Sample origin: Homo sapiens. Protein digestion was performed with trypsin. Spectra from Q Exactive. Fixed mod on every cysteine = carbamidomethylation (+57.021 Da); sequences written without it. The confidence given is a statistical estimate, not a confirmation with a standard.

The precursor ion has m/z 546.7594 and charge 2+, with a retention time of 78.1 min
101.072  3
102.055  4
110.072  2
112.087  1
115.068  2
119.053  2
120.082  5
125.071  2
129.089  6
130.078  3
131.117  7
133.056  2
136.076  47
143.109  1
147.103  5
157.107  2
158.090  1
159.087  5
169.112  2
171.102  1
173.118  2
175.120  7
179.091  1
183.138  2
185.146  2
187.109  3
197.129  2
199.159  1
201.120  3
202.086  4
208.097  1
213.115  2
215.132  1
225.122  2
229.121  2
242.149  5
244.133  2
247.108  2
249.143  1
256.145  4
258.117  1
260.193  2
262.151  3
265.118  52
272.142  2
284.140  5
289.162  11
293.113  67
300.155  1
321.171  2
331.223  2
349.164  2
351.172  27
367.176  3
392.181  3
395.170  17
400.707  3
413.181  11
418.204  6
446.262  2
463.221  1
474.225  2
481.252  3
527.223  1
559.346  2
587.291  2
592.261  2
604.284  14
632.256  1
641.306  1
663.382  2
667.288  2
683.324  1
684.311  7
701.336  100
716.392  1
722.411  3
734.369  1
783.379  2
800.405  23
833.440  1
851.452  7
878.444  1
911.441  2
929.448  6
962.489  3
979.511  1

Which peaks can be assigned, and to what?
175.120 is y1 +R, 289.162 is y2 +N, 418.204 is y3 +E, 604.284 is y4 +W, 701.336 is y5 +P, 351.172 is y5^2, 800.405 is y6 +V, 400.707 is y6^2, 929.448 is y7 +E, 293.113 is b2 +YE, 392.181 is b3 +V, 157.107 is y1-H2O, 158.090 is y1-NH3, 683.324 is y5-H2O, 684.311 is y5-NH3, 783.379 is y6-NH3, 911.441 is y7-H2O, 265.118 is a2, 197.129 is int VP, 256.145 is int PW-CO, 284.140 is int PW, 395.170 is int PWE-H2O, 413.181 is int PWE, 527.223 is int PWEN, 102.055 is Imm-E, 112.087 is Imm-R-NH3, 136.076 is Imm-Y

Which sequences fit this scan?
YEVPWENR [99%]

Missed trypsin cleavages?
None were missed.